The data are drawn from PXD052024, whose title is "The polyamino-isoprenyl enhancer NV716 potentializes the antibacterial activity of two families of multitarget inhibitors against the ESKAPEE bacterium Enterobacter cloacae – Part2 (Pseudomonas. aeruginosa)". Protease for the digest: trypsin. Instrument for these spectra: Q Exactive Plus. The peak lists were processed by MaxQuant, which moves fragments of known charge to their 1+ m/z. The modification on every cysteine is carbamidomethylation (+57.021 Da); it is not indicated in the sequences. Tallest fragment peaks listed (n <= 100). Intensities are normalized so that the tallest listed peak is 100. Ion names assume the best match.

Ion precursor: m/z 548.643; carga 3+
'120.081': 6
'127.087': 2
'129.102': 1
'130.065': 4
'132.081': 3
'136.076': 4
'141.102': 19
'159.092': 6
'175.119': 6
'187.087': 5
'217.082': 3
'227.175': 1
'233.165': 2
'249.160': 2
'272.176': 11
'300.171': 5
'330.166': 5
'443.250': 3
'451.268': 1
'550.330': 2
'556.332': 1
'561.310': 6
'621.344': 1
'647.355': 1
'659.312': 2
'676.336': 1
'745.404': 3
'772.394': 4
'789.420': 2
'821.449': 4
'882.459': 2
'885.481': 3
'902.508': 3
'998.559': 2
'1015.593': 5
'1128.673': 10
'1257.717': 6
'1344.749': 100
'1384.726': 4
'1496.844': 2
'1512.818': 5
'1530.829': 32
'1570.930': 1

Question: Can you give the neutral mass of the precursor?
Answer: The expression (m/z − 1.00728) × 3 evaluates to 1642.907 Da.

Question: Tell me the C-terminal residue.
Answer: It is arginine (R).

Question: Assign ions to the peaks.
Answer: 175.119 is y1 | 561.310 is y4 | 676.336 is y5 | 789.420 is y6 | 902.508 is y7 | 1015.593 is y8 | 1128.673 is y9 | 1257.717 is y10 | 1344.749 is y11 | 1530.829 is y12 | 300.171 is b2 | 659.312 is y5-NH3 | 772.394 is y6-NH3 | 885.481 is y7-NH3 | 998.559 is y8-NH3 | 556.332 is y9-NH3^2 | 1512.818 is y12-H2O | 272.176 is a2 | 217.082 is internal-SE | 227.175 is internal-LL | 330.166 is internal-SEL | 443.250 is internal-SELL | 159.092 is imm W

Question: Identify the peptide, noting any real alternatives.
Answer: LWSELLLLDETRR
Probability: 99%
Alternative assignments: nothing close